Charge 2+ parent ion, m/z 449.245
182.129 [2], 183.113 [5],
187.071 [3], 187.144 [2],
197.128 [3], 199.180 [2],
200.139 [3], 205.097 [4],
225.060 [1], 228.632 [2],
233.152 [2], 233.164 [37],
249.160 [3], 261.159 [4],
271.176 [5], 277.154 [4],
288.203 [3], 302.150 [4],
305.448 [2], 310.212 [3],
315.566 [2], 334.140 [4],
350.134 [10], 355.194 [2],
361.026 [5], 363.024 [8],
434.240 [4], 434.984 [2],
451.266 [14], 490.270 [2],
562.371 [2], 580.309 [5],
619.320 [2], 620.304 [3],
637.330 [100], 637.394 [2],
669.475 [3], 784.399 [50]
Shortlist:
* LFGEYLR (confidence 0.99)
PTMs: none; Elemental formula: C43H64N10O11; Theoretical neutral mass: 896.4756 Da; Intensity explained: 82%; Bond coverage: 5 of 6; From protein: Type I restriction enzyme endonuclease subunit (hsdR, Q8KBB1); Organism: Chlorobaculum tepidum; Precursor neutral mass: 896.475 Da
Assigned peaks: 187.071: internal GE, 205.097: internal FG, 233.164: a2, 249.160: internal YL-28, 261.159: b2, 271.176: y2-17, 277.154: internal YL, 288.203: y2, 334.140: internal FGE, 350.134: internal GEY, 434.240: y3-17, 451.266: y3, 580.309: y4, 619.320: y5-18, 620.304: y5-17, 637.330: y5, 784.399: y6

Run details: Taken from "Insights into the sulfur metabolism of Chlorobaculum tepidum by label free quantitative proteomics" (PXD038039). Sampled organism(s): Chlorobaculum tepidum TLS. Conditions of this sample: material: whole cell lysate; time: 40 hours post incubation. Proteolysis: trypsin. Dissociation method: HCD.